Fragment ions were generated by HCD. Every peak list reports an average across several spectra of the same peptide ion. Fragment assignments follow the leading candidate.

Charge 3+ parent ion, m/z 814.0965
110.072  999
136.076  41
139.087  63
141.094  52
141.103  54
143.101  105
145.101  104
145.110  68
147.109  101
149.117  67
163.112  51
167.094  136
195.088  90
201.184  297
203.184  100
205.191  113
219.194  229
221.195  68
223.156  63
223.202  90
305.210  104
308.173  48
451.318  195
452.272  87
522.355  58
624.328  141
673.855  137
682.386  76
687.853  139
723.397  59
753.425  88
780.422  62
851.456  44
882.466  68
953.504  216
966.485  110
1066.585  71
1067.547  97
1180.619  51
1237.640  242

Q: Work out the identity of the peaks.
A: 451.318 [y1], 522.355 [y2], 682.386 [y3], 753.425 [y4], 882.466 [y5], 953.504 [y6], 1066.585 [y7], 624.328 [b3], 723.397 [b4], 780.422 [b5], 851.456 [b6], 966.485 [b7], 1180.619 [b9], 1237.640 [b10], 687.853 [b11^2], 167.094 [GH-CO internal], 195.088 [GH internal], 308.173 [LGH internal], 110.072 [Imm-H], 305.210 [whole tag]

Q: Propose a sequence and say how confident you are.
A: [iTRAQ8plex]-FGDVGADTLGHIAEAC[Carbamidomethyl]AK[iTRAQ8plex] [secure]

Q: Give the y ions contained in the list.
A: y1, y2, y3, y4, y5, y6 and y7.

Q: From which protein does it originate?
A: Phosphopentomutase (deoB, P0A6K6), residues 23 to 40.